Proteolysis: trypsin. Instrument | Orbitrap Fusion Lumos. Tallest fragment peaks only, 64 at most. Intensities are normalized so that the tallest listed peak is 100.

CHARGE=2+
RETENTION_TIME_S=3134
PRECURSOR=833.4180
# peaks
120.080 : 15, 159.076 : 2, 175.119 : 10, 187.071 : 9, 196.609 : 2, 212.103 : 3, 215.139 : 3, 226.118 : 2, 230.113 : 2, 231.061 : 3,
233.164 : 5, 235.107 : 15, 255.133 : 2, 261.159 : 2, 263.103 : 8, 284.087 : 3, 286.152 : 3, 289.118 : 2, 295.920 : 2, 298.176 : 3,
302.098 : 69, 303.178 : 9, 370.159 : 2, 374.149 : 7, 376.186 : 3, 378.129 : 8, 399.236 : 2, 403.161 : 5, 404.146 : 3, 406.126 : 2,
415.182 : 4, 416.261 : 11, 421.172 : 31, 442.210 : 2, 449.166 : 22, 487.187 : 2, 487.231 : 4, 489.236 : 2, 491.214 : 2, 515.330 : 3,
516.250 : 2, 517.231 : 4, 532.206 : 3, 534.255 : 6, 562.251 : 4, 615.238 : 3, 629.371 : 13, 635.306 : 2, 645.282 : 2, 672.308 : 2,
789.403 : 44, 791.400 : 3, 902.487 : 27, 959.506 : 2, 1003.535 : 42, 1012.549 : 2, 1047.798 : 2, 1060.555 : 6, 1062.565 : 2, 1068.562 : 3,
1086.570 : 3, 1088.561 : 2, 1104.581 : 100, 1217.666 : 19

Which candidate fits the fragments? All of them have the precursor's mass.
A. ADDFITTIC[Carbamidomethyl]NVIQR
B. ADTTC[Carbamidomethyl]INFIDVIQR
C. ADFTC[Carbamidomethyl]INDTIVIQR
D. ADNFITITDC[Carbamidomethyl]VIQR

ADDFITTIC[Carbamidomethyl]NVIQR (A). The b and y ions that match come to 14 for A, 5 for B, 5 for C and 5 for D.

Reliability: secure, 99%
Explained peaks: {"immonium F": 120.080, "a2": 159.076, "y1": 175.119, "b2": 187.071, "internal IT": 215.139, "internal DD": 231.061, "internal FI-CO": 233.164, "internal DF-CO": 235.107, "internal FI": 261.159, "internal DF": 263.103, "b3-H2O": 284.087, "y2-NH3": 286.152, "b3": 302.098, "y2": 303.178, "internal C[Carbamidomethyl]NV": 374.149, "internal DFI": 376.186, "internal DDF": 378.129, "y3-NH3": 399.236, "y3": 416.261, "a4": 421.172, "b4": 449.166, "internal IC[Carbamidomethyl]NV": 487.231, "internal DDFI": 491.214, "y4": 515.330, "a5": 534.255, "b5": 562.251, "y5": 629.371, "b6-H2O": 645.282, "y6": 789.403, "y7": 902.487, "y8": 1003.535, "y9-H2O": 1086.570, "y9": 1104.581, "y10": 1217.666}